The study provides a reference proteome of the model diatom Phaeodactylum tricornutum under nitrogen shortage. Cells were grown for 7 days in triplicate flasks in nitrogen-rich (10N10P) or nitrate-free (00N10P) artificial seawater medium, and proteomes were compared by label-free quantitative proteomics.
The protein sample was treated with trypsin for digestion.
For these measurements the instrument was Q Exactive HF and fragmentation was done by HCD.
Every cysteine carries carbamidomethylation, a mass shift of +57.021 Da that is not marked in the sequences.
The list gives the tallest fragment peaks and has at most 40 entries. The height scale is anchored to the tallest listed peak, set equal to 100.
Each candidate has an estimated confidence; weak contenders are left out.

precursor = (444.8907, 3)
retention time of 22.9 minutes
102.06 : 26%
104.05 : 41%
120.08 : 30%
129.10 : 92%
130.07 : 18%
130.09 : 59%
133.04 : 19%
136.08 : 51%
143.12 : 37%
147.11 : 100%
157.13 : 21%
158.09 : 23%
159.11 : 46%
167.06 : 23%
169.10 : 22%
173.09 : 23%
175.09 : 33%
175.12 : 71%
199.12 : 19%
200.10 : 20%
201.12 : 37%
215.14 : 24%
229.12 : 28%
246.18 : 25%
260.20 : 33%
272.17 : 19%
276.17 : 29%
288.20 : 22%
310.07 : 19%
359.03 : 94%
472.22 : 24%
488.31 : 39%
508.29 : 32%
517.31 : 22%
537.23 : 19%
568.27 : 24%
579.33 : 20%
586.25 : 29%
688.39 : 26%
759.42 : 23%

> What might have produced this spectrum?
GREENCVDLIK
Confidence in the match: 99%

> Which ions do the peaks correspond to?
  147.11 y1
  129.10 y1-H2O
  130.09 y1-NH3
  488.31 y4
  260.20 y2
  586.25 b5
  102.06 imm(E)
  472.22 b4
  133.04 imm(C(cam))
  537.23 b9^2

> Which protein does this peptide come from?
Translocator of the inner chloroplast envelope membrane 110k (Tic110, B7GEF3), residues 1096 to 1106.